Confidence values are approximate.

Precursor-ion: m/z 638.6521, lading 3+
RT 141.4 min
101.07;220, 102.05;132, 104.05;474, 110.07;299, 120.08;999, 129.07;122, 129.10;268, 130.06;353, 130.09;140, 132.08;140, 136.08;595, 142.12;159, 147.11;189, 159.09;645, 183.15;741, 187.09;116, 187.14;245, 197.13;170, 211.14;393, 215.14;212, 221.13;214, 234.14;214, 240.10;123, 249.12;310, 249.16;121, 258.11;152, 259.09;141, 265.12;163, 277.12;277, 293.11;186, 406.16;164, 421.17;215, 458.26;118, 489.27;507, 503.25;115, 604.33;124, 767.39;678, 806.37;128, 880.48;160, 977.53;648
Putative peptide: LTFEEWMPIYEQLSK (prob. 99%)
Mods: none
Chemical formula: C90H132N18O26S
Monoisotopic mass: 1912.9281 Da
Precursor error: +3.3 ppm
Intensity explained: 88%
Cleavages seen: 8 of 14
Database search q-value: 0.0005
Species: Brugia malayi
Precursor neutral mass: 1912.934 Da
Labelled peaks: 147.11 = y1 | 234.14 = y2 | 604.33 = y5 | 767.39 = y6 | 880.48 = y7 | 977.53 = y8 | 489.27 = y8 2+ | 215.14 = b2 | 806.37 = b6 | 129.10 = y1-H2O | 130.09 = y1-NH3 | 458.26 = y4-NH3 | 197.13 = b2-H2O | 187.14 = a2 | 183.15 = int PI-CO | 211.14 = int PI | 221.13 = int TF-CO | 240.10 = int EQ-H2O | 249.12 = int TF | 258.11 = int EQ | 259.09 = int EE | 265.12 = int YE-CO | 277.12 = int FE | 293.11 = int YE | 406.16 = int FEE | 421.17 = int YEQ | 503.25 = int PIYE | 101.07 = imm(Q) | 102.05 = imm(E) | 104.05 = imm(M) | 120.08 = imm(F) | 136.08 = imm(Y) | 159.09 = imm(W)

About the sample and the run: The sample analysed here came from Brugia malayi. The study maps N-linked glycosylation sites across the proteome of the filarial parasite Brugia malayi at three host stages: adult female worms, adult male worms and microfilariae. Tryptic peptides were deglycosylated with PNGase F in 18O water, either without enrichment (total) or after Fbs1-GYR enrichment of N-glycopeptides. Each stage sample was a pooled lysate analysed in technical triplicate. Sample details: material: microfilariae; time: microfilariae; treatment: PNGase F deglycosylation in 18O water; extract: total tryptic peptides (no enrichment). Proteins were proteolysed with trypsin. Acquired on Q Exactive with HCD.